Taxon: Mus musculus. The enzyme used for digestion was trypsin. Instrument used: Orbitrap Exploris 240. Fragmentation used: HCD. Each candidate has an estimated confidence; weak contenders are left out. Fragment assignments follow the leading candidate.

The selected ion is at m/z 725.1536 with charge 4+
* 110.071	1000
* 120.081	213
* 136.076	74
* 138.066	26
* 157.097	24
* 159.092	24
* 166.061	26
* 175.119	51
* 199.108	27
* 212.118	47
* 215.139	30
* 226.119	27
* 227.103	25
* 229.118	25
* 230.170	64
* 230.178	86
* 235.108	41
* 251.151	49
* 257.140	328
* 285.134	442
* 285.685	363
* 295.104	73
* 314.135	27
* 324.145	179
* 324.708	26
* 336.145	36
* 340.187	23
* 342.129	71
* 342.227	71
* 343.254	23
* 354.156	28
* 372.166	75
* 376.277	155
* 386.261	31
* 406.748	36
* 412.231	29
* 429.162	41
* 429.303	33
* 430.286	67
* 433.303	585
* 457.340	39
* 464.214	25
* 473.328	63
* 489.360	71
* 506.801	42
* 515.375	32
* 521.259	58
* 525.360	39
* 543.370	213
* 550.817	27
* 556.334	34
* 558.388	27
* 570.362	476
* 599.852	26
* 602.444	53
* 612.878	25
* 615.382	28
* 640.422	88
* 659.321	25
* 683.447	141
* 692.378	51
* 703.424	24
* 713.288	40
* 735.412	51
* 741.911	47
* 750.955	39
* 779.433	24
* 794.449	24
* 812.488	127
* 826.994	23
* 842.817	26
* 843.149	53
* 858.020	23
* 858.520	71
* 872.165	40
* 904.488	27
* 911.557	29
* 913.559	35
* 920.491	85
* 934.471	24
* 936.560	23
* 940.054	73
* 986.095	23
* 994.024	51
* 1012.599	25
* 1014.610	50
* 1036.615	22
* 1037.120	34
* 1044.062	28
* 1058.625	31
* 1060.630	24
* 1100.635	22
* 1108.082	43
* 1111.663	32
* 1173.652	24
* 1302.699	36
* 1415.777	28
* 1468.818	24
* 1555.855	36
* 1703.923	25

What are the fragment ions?
110.071 imm H, 120.081 imm F, 199.108 int PE-CO, 215.139 int LT, 227.103 int PE, 229.118 int DL, 230.170 whole tag, 235.108 int FS, 251.151 int IH, 257.140 a2, 285.134 b2, 285.685 y3++, 314.135 int SPE, 342.129 int PED, 342.227 y4++, 354.156 b3-H2O, 372.166 b3, 376.277 y1, 406.748 y5++, 429.162 int SPED, 433.303 y2, 464.214 b8++, 558.388 int TVK[TMT6plex], 570.362 y3, 683.447 y4, 692.378 b10++, 713.288 b6, 741.911 b11++, 812.488 y5, 842.817 y18+++, 843.149 y18+++ isotope, 911.557 y6, 920.491 b14++, 936.560 y12++, 986.095 y13++, 994.024 b15++, 1036.615 y14++, 1037.120 y14++ isotope, 1058.625 y7, 1108.082 b17++, 1173.652 y8, 1302.699 y9, 1415.777 y10

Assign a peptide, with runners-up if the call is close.
HFSPEDLTVK[TMT6plex]VLEDFVEIHGK[TMT6plex]
ID confidence: very high
Lower-ranked matches: n/a